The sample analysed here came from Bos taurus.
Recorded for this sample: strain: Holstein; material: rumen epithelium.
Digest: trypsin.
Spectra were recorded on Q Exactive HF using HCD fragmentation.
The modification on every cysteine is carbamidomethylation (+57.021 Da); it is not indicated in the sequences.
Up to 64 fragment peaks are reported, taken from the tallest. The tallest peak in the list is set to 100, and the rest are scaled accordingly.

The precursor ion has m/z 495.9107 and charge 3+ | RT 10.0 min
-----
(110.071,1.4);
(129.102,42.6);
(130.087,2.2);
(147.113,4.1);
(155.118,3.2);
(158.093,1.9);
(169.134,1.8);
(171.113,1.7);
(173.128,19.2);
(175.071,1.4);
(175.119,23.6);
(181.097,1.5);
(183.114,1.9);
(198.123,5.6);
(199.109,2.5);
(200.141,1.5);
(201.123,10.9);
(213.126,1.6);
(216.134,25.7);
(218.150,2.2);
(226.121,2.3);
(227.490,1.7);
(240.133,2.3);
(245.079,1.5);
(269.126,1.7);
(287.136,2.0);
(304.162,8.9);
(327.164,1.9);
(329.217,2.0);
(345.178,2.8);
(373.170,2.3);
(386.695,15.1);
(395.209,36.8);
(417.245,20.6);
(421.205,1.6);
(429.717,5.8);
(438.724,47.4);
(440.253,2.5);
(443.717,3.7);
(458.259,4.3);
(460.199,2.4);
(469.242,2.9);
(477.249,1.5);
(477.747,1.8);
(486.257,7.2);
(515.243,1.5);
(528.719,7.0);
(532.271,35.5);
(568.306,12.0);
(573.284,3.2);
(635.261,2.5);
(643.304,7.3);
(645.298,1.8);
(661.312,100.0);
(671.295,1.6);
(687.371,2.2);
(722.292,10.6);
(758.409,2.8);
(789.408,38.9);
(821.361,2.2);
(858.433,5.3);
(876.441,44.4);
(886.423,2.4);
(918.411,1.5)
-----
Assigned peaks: y1-17 (158.09), y1 (175.12), b4-18^2 (226.12), y2-17 (287.14), y2 (304.16), b4 (469.24), b5 (568.31), y5 (635.26), y6 (722.29), y7 (821.36), y8 (918.41)
Best match: KPDQVPVSSEDER (confidence 0.90)
Modifications: none | Monoisotopic mass: 1484.7107 Da | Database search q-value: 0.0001 | Source protein: Ubiquitin-like modifier-activating enzyme 6 (UBA6, A4FV03) | Organism: Bos taurus